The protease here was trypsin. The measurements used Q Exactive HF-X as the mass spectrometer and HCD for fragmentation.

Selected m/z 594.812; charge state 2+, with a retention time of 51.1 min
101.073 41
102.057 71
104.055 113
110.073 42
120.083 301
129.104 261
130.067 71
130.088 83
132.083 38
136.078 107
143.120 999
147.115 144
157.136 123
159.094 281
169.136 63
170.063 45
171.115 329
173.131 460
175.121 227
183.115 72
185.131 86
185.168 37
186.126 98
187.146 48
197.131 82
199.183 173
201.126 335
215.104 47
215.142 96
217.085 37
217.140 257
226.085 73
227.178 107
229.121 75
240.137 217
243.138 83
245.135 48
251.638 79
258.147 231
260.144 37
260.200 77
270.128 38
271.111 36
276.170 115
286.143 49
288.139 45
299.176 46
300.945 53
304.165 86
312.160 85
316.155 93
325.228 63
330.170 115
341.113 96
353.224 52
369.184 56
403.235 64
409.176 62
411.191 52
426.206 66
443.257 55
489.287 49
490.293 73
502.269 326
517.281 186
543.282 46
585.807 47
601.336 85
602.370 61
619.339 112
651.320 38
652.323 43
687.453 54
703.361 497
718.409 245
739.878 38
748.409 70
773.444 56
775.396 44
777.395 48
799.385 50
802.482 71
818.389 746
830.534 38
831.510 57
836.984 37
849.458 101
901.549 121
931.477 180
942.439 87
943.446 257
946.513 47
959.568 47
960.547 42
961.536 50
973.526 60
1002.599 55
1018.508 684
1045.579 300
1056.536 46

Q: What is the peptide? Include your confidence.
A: GISLDWNVER
Assignment confidence: almost certain

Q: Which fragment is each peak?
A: {"102.057": "imm. E", "143.120": "a2", "159.094": "imm. W", "171.115": "b2", "175.121": "y1", "240.137": "b3-H2O", "258.147": "b3", "304.165": "y2", "316.155": "internal-SLD", "353.224": "b4-H2O", "403.235": "y3", "517.281": "y4", "585.807": "precursor-H2O²⁺", "703.361": "y5", "818.389": "y6", "931.477": "y7", "1018.508": "y8"}

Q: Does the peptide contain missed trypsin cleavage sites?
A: No.